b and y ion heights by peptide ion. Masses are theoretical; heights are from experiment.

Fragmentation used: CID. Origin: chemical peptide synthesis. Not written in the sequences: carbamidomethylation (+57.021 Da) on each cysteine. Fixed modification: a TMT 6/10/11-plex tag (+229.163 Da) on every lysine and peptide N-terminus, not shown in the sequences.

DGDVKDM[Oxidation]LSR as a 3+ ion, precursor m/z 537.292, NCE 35
487.290|111 <b5++>;
522.270|333 <y4+>;
544.803|999 <b6++>;
547.315|444 <y7++>;
618.321|111 <b7++>;
633.340|111 <y9++>;
718.379|222 <b9++>

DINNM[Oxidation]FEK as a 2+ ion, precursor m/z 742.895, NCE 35
345.197|653 <b1+>;
376.276|999 <y1+>;
457.236|40 <y5++>;
458.281|413 <b2+>;
505.318|240 <y2+>;
570.800|133 <y7++>;
572.324|320 <b3+>;
652.387|360 <y3+>;
686.367|333 <b4+>;
799.422|107 <y4+>;
833.402|160 <b5+>;
913.465|146 <y5+>;
980.471|120 <b6+>;
1027.508|293 <y6+>;
1109.513|480 <b7+>;
1140.592|253 <y7+>

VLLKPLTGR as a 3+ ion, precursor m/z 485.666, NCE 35
175.119|70 <y1+>;
232.140|20 <y2+>;
329.239|130 <b1+>;
333.188|20 <y3+>;
442.323|100 <b2+>;
446.272|10 <y4+>;
450.795|100 <y6++>;
456.836|999 <b4++>;
505.362|10 <b5++>;
507.337|140 <y7++>;
543.325|270 <y5+>;
555.407|80 <b3+>;
561.904|320 <b6++>;
563.879|360 <y8++>;
612.428|230 <b7++>;
640.939|280 <b8++>;
900.583|20 <y6+>

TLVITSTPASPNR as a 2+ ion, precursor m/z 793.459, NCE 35
331.218|280 <b1+>;
386.215|80 <y3+>;
444.302|529 <b2+>;
473.247|50 <y4+>;
543.370|749 <b3+>;
544.284|50 <y5+>;
628.354|30 <y12++>;
641.337|440 <y6+>;
656.454|500 <b4+>;
742.384|170 <y7+>;
757.502|270 <b5+>;
829.416|320 <y8+>;
844.534|90 <b6+>;
930.464|839 <y9+>;
945.582|160 <b7+>;
1043.548|999 <y10+>;
1113.672|90 <b9+>;
1142.616|500 <y11+>;
1200.704|140 <b10+>;
1255.700|350 <y12+>;
1411.799|30 <b12+>

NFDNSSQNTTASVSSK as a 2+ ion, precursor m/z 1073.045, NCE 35
344.213|70 <b1+>;
376.276|140 <y1+>;
463.308|210 <y2+>;
491.282|70 <b2+>;
550.340|529 <y3+>;
606.308|999 <b3+>;
649.408|150 <y4+>;
720.351|160 <b4+>;
736.440|480 <y5+>;
807.477|370 <y6+>;
827.908|10 <y14++>;
894.415|130 <b6+>;
901.442|20 <y15++>;
908.525|250 <y7+>;
1009.573|420 <y8+>;
1022.474|190 <b7+>;
1123.616|200 <y9+>;
1136.517|180 <b8+>;
1237.565|120 <b9+>;
1251.674|100 <y10+>;
1338.706|310 <y11+>;
1409.649|260 <b11+>;
1425.738|170 <y12+>;
1496.682|130 <b12+>;
1539.781|889 <y13+>;
1595.750|210 <b13+>;
1654.808|130 <y14+>;
1682.782|70 <b14+>;
1769.814|70 <b15+>;
1801.877|100 <y15+>

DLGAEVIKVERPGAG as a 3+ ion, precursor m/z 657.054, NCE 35
301.151|166 <y4+>;
345.197|295 <b1+>;
457.252|295 <y5+>;
458.281|179 <b2+>;
515.303|115 <b3+>;
521.814|128 <y8++>;
578.356|192 <y9++>;
586.340|295 <b4+>;
627.890|704 <y10++>;
642.900|704 <b8++>;
685.363|192 <y7+>;
692.434|397 <b9++>;
715.382|448 <b5+>;
727.930|128 <y12++>;
756.956|935 <b10++>;
812.983|999 <y14++>;
814.451|487 <b6+>;
835.006|205 <b11++>;
912.043|26 <b13++>;
927.535|90 <b7+>;
1042.621|115 <y8+>;
1155.705|90 <y9+>;
1254.773|26 <y10+>;
1512.904|13 <b10+>

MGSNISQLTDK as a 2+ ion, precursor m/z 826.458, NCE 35
361.211|120 <b1+>;
376.276|999 <y1+>;
418.232|70 <b2+>;
491.303|130 <y2+>;
505.264|80 <b3+>;
574.330|20 <y8++>;
592.350|290 <y3+>;
619.307|450 <b4+>;
705.434|280 <y4+>;
732.391|380 <b5+>;
819.423|30 <b6+>;
833.493|40 <y5+>;
920.525|549 <y6+>;
947.482|290 <b7+>;
1033.609|140 <y7+>;
1060.566|250 <b8+>;
1147.652|100 <y8+>;
1161.614|120 <b9+>;
1234.684|70 <y9+>;
1276.641|949 <b10+>;
1291.706|230 <y10+>

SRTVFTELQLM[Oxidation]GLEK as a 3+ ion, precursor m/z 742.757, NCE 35
287.679|27 <b3++>;
376.276|297 <y1+>;
410.748|27 <b5++>;
411.733|27 <y5++>;
461.271|27 <b6++>;
473.303|54 <b2+>;
505.318|405 <y2+>;
525.793|189 <b7++>;
532.305|54 <y7++>;
582.335|189 <b8++>;
588.847|54 <y8++>;
618.402|135 <y3+>;
646.364|999 <b9++>;
673.419|81 <b4+>;
675.424|648 <y4+>;
702.906|864 <b10++>;
703.892|459 <y10++>;
776.424|405 <b11++>;
777.426|297 <y11++>;
804.935|243 <b12++>;
820.488|135 <b5+>;
822.459|270 <y5+>;
861.477|243 <b13++>;
925.998|324 <b14++>;
935.543|162 <y6+>;
1050.578|54 <b7+>;
1063.602|81 <y7+>;
1163.662|81 <b8+>;
1291.721|108 <b9+>;
1404.805|27 <b10+>